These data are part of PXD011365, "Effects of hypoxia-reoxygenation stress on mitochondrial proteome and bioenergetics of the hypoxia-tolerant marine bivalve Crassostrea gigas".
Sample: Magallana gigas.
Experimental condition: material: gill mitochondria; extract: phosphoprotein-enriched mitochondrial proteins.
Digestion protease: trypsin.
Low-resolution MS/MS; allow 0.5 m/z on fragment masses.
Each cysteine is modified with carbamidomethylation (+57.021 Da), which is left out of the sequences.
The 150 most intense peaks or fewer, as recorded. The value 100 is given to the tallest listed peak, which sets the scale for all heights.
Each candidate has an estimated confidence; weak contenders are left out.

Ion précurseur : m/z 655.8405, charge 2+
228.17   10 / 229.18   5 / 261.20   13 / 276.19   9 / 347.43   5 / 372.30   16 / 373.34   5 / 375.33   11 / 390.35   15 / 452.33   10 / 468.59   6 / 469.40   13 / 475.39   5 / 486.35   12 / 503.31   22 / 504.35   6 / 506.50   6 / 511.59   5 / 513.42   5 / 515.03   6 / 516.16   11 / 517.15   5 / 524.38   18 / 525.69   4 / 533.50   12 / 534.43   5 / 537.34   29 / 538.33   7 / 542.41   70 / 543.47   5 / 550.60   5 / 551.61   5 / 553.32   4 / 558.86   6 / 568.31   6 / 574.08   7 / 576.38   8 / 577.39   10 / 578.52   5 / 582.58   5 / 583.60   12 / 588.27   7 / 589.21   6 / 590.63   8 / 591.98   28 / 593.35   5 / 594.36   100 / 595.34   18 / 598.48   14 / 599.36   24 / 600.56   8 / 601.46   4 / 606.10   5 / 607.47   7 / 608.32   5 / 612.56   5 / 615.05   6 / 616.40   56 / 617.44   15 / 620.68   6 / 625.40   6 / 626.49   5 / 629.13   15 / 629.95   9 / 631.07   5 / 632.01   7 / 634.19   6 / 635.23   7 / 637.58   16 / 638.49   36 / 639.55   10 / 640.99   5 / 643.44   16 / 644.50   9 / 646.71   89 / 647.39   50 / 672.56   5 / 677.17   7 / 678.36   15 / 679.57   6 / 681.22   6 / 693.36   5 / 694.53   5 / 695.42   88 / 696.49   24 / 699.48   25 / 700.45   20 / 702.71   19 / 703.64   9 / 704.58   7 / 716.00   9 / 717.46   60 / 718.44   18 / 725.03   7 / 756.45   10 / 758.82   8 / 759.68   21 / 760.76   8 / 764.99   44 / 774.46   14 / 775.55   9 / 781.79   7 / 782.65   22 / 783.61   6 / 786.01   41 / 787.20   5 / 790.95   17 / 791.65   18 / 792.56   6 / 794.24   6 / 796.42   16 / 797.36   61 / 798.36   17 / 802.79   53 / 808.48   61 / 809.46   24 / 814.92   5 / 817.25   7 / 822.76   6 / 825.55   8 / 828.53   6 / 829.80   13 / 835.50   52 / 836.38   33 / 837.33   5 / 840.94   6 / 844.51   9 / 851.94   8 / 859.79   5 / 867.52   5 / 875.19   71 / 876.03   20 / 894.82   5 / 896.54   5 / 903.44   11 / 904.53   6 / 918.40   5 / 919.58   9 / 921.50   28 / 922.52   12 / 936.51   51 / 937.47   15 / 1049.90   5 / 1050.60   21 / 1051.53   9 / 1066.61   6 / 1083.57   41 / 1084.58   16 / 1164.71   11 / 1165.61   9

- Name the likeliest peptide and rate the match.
  GAVFQLTGFENK (near certain, 99%)

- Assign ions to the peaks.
  261.20,y2
390.35,y3
537.34,y4
594.36,y5
695.42,y6
808.48,y7
936.51,y8
1083.57,y9
542.41,y9^2
591.98,y10^2
228.17,b3
375.33,b4
503.31,b5
616.40,b6
717.46,b7
774.46,b8
921.50,b9
1050.60,b10
1164.71,b11
678.36,y6-NH3
1066.61,y9-NH3
486.35,b5-NH3
598.48,b6-H2O
599.36,b6-NH3
699.48,b7-H2O
756.45,b8-H2O
903.44,b9-H2O
475.39,a5
646.71,prec-H2O^2
504.35,b5+i
538.33,y4+i
595.34,y5+i
600.56,b6-NH3+i
617.44,b6+i
696.49,y6+i
718.44,b7+i
775.55,b8+i
809.46,y7+i
922.52,b9+i
937.47,y8+i
1051.53,b10+i
1084.58,y9+i

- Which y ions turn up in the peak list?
  y2, y3, y4, y5, y6, y7, y8, y9 and y10.

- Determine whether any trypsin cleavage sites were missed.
  Missed sites: 0.